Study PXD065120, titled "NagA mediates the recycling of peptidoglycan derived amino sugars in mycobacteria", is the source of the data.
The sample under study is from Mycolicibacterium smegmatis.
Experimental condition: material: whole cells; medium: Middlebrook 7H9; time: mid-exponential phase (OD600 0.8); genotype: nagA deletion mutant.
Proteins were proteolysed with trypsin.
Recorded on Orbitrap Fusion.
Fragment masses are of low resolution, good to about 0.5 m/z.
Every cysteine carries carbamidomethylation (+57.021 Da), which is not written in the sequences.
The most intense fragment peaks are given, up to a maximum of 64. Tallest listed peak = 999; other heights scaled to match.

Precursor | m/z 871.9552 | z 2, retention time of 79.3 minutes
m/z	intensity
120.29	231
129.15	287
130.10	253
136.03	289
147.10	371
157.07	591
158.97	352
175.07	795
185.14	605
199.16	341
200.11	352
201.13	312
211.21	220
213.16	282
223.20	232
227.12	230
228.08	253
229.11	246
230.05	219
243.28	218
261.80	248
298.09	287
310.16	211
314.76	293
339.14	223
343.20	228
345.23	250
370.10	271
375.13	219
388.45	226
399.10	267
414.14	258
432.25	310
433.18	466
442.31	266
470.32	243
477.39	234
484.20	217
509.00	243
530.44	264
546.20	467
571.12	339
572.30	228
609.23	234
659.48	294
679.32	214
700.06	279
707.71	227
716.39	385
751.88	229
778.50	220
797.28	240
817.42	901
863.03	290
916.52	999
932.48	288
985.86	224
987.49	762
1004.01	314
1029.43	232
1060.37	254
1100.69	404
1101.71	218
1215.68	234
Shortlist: {"AINDNDLAVTAVLSGNR": "confident"}
PTMs: none
Theoretical neutral mass: 1741.8959 Da
Bond coverage: 11 of 16
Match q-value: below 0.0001
Protein: Aconitate hydratase A (acnA, A0QX20)
Taxon: Mycolicibacterium smegmatis
Explained peaks:
  157.07 a2
  175.07 y1
  185.14 b2
  414.14 b4
  433.18 y4
  546.20 y5
  716.39 y7
  817.42 y8
  863.03 p-H2O 2+
  916.52 y9
  987.49 y10
  1100.69 y11
  1101.71 y11 13C
  1215.68 y12